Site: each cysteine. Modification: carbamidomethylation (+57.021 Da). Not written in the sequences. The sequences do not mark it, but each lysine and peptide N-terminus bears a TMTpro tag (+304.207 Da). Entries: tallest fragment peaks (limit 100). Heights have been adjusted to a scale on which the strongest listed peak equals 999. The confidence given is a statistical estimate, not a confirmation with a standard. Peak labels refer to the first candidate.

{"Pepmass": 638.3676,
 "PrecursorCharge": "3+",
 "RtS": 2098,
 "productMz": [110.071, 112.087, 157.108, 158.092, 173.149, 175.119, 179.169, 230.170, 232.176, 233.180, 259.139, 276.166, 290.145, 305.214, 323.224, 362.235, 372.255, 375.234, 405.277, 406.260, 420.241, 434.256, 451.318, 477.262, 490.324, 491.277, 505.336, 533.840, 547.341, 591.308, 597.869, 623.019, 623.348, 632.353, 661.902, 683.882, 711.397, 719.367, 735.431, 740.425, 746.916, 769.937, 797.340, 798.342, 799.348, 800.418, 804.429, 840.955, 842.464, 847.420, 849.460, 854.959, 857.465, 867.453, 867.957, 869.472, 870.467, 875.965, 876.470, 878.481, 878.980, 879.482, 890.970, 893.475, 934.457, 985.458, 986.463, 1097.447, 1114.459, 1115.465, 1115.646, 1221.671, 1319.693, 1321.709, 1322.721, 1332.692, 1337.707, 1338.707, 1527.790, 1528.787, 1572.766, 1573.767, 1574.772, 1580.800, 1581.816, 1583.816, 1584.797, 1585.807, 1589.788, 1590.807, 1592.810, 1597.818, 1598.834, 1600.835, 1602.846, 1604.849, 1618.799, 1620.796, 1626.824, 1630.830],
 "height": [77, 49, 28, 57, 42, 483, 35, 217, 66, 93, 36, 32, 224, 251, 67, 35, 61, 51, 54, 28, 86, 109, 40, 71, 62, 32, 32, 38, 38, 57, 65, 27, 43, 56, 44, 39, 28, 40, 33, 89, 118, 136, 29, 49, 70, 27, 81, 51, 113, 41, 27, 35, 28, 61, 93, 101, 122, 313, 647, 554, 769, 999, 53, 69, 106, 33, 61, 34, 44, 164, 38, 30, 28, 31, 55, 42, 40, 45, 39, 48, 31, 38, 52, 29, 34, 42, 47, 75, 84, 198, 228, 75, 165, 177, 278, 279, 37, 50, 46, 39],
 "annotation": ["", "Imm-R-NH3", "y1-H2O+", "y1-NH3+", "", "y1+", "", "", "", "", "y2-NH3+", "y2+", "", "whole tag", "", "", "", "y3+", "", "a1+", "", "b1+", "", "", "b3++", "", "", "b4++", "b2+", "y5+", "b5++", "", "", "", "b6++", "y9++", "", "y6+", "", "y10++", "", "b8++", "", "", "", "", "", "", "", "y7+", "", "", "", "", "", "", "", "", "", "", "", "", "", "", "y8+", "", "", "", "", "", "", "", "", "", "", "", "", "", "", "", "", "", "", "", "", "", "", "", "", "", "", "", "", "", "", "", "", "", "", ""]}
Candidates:
  EIKSQQSEVTR	high
Theoretical neutral mass: 1912.0875 Da
Matched intensity: 18%
Measured neutral mass: 1912.081 Da

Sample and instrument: This sample is of Homo sapiens origin. Digestion protease: trypsin. Instrument: Orbitrap Exploris 480; fragmentation: HCD.